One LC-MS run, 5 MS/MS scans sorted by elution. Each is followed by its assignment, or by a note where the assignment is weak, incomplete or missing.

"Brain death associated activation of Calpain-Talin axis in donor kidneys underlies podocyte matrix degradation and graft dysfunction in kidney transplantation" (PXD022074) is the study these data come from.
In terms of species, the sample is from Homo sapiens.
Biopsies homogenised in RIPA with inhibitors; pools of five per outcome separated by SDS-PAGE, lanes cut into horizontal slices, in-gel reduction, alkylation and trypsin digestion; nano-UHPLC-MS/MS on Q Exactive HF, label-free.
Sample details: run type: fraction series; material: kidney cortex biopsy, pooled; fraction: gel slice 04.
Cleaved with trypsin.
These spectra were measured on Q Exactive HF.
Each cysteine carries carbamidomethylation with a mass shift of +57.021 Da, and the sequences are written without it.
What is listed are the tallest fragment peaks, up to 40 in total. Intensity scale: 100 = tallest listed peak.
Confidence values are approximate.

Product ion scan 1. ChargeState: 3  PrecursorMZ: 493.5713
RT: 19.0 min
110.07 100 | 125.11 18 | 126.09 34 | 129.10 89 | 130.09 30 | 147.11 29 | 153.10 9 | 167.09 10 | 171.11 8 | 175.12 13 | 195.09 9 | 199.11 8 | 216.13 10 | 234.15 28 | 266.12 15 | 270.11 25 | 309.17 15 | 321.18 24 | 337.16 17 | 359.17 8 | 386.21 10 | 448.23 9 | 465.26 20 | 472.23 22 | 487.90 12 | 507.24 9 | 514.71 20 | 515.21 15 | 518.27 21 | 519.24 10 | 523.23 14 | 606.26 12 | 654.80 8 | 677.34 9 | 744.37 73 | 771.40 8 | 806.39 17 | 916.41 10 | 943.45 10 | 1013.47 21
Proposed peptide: [Acetyl]-KNNHHEENISSK [good, 90%]
Explained intensity: 55%; Bonds covered: 8 of 11; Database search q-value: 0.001; Order taken from the database: N2-H4, E7-N8
Annotated peaks:
- immonium H, 110.07
- y1-18, 129.10
- y1-17, 130.09
- y1, 147.11
- y2, 234.15
- y3, 321.18
- y8(2+), 472.23
- b8-17(2+), 514.71
- y7, 806.39
- b5(2+), 337.16
- b8(2+), 523.23
- precursor-17(3+), 487.90
- b4-17, 519.24
- y2-18, 216.13
- y8, 943.45
- y6, 677.34
- y11(2+), 654.80
- b1, 171.11

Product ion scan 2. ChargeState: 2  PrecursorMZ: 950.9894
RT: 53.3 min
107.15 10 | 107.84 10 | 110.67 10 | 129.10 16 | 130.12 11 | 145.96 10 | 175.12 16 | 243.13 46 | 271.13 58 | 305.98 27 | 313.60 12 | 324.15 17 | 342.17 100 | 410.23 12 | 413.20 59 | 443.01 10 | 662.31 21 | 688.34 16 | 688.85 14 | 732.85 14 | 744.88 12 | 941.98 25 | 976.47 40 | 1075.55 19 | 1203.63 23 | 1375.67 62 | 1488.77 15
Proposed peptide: [Acetyl]-DLAALGDKVNSLGETAER [fair, 80%]; alternatively something unlisted [speculative, 20%]
Annotated peaks:
- b3, 342.17
- y13, 1375.67
- b4, 413.20
- b2, 271.13
- a2, 243.13
- y9, 976.47
- precursor-18(2+), 941.98
- y11, 1203.63
- y6, 662.31
- y10, 1075.55
- b3-18, 324.15
- y1, 175.12
- y13(2+), 688.34
- y14, 1488.77
- y14(2+), 744.88

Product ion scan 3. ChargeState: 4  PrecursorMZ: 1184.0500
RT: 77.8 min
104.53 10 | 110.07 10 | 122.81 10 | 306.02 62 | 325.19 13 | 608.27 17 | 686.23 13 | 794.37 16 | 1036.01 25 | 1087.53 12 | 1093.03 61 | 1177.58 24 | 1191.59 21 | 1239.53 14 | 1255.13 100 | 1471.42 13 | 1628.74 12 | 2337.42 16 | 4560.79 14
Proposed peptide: ECDNALRELETVRELLENPVQPINDM[Oxidation]SYFGCLDSVMENSK picked at isotope +2 [speculative, 35%]; alternatively ECDNALRELETVRELLENPVQP[Oxidation]INDMSYFGCLDSVMENSK picked at isotope +2 [speculative, 10%]; alternatively ECDNALRELETVRELLENPVQPIN[Deamidated]DM[Oxidation]SYFGCLDSVMENSK picked at isotope +1 [speculative, 10%]; alternatively something unlisted [tentative, 45%]
Annotated peaks (first sequence):
- b21(2+), 1255.13
- b18(2+), 1093.03
- b17(2+), 1036.01
- y5, 608.27
- y7, 794.37
- y11, 1239.53
- int(PVQ), 325.19

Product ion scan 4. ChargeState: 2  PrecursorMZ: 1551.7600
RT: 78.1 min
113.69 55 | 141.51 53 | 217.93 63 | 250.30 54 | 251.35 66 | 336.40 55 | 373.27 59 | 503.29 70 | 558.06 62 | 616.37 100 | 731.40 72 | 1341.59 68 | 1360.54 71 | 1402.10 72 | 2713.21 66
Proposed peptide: AQEACGPLEMDSALSVVQNLEKDLQEVK picked at isotope +1 [tentative, 50%]; alternatively AQEACGPLEMDSALSVVQN[Deamidated]LEKDLQEVK [speculative, 5%]; alternatively something unlisted [tentative, 45%]
Annotated peaks (first sequence):
- y5, 616.37
- y6, 731.40
- b13, 1360.54
- y4, 503.29

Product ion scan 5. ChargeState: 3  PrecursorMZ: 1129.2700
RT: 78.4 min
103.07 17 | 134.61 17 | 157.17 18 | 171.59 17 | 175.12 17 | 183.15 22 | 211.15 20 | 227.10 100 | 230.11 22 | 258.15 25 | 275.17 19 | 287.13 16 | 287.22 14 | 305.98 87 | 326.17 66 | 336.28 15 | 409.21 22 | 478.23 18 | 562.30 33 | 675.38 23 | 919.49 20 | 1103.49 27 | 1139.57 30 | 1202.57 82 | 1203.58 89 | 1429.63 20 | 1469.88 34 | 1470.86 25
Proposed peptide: LGM[Oxidation]APFHFWVPEVTQGTPLTSGLLLLTWQK picked at isotope +2 [tentative, 40%]; alternatively LGMAP[Oxidation]FHFWVPEVTQGTPLTSGLLLLTWQK picked at isotope +2 [speculative, 15%]; alternatively something unlisted [tentative, 45%]
Annotated peaks (first sequence):
- b10 isotope, 1203.58
- b10, 1202.57
- int(VPE), 326.17
- y13, 1469.88
- y4, 562.30
- y2-17, 258.15
- y5, 675.38
- y2, 275.17
- int(TQG), 287.13